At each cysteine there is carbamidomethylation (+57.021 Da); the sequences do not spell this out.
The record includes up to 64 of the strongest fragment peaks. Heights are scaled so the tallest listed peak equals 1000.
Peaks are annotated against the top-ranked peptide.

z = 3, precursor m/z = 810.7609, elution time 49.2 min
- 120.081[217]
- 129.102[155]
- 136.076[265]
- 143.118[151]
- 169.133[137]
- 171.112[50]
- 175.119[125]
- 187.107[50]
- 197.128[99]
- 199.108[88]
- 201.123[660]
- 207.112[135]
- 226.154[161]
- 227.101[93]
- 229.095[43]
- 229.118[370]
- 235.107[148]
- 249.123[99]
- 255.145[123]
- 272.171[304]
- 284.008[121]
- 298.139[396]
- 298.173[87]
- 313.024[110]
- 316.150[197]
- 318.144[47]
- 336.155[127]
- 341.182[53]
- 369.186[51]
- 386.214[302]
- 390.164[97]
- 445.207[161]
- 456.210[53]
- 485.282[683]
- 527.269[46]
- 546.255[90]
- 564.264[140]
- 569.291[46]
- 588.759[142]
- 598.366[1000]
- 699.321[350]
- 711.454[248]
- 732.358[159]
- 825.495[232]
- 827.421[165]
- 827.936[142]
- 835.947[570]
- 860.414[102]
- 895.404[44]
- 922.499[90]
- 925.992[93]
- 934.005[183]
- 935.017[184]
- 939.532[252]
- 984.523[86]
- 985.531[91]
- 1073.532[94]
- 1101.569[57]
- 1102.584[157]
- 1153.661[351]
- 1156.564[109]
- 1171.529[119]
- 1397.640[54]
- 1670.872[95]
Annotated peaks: 120.081 [F immonium], 136.076 [Y immonium], 169.133 [internal PV-CO], 171.112 [internal TP-CO], 175.119 [y1], 197.128 [internal PV], 199.108 [internal TP], 201.123 [a2], 207.112 [internal SF-CO], 226.154 [internal PK], 229.095 [internal NN], 229.118 [b2], 235.107 [internal SF], 249.123 [internal FT], 255.145 [y2-NH3], 272.171 [y2], 298.139 [b3-H2O], 298.173 [internal TPV], 316.150 [b3], 318.144 [internal SFT-H2O], 336.155 [internal SFT], 341.182 [internal PKD], 369.186 [y3-NH3], 386.214 [y3], 445.207 [b4-H2O], 456.210 [internal PKDD], 485.282 [y4], 546.255 [b5-H2O], 564.264 [b5], 569.291 [internal PKDDL], 598.366 [y5], 711.454 [y6], 732.358 [internal PKDDLY], 825.495 [y7], 827.421 [y14-NH3 2+], 835.947 [y14 2+], 860.414 [b15 2+], 922.499 [y8-NH3], 934.005 [y16 2+], 939.532 [y8], 984.523 [y17 2+], 985.531 [b9], 1101.569 [y19 2+], 1670.872 [y14]
Proposed peptide: DLSFTPVPKDDLYNNLIVNPR (very high)
Chemical formula: C110H172N28O34
Calculated mass: 2429.2591 Da
Mass error: +0.7 ppm
Explained intensity: 77%
Organism: Homo sapiens
Observed mass: 2429.261 Da
Residues whose order the peaks leave open: D1-L2, P6-V7, P8-K9, D10-Y13

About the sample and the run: Sample: Homo sapiens. Precursors were fragmented using HCD.